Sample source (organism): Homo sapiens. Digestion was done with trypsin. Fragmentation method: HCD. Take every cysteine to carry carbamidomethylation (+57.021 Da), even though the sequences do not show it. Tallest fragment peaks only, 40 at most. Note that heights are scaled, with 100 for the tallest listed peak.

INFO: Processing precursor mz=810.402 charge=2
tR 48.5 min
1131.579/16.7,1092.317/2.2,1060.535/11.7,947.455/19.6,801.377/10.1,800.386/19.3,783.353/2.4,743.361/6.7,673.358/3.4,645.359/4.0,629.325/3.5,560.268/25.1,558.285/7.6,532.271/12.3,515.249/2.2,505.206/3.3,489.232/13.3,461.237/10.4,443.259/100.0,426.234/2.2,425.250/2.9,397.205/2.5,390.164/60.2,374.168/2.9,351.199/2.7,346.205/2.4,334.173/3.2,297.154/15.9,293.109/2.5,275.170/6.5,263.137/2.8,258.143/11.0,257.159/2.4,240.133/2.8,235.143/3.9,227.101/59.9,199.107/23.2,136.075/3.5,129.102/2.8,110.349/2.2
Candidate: PEYVAIFGNADPAQK 0.99
Modified residues: none
Protein match: Tectonic-3 (TCTN3, Q6NUS6)
Precursor neutral mass: 1618.789 Da
Order not fixed by the main ion series: P1-E2, Q14-K15
Fragment annotation: 129.102 -> y1-H2O | 136.075 -> Imm-Y | 199.107 -> a2 | 227.101 -> b2 | 235.143 -> internal YV-CO | 257.159 -> y2-H2O | 258.143 -> y2-NH3 | 263.137 -> internal YV | 275.170 -> y2 | 293.109 -> internal EY | 297.154 -> internal PAQ | 334.173 -> internal YVA | 346.205 -> y3 | 390.164 -> b3 | 425.250 -> y4-H2O | 426.234 -> y4-NH3 | 443.259 -> y4 | 461.237 -> a4 | 489.232 -> b4 | 532.271 -> a5 | 558.285 -> y5 | 560.268 -> b5 | 629.325 -> y6 | 645.359 -> a6 | 673.358 -> b6 | 743.361 -> y7 | 783.353 -> y8-NH3 | 800.386 -> y8 | 947.455 -> y9 | 1060.535 -> y10 | 1131.579 -> y11